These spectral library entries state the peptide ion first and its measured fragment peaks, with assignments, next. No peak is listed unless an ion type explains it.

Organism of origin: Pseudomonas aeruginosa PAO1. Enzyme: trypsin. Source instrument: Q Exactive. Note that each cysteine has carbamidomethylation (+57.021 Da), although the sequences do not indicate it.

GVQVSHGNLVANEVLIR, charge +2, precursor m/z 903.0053
129.1020 43 a_2
157.0975 8 b_2
175.1192 24 y_1
285.1554 87 b_3
384.2268 8 b_4
390.1992 12 b_8++
401.2853 10 y_3
471.2583 10 b_5
500.3553 10 y_4
590.3035 11 b_6-H2O
667.8829 56 y_12++
711.4052 29 y_13++
762.3674 10 b_8-NH3
814.4841 57 y_7
815.9564 11 b_16++
816.4476 15 y_15-NH3++
824.9596 12 y_15++
892.4645 27 b_9
894.4877 27 precursor-NH3++
913.5452 36 y_8
991.5270 10 b_10
1026.6362 15 y_9
1140.6654 11 y_10
1197.6918 100 y_11
1334.7488 49 y_12
1421.7773 70 y_13
1520.8584 11 y_14
Conf.: almost certain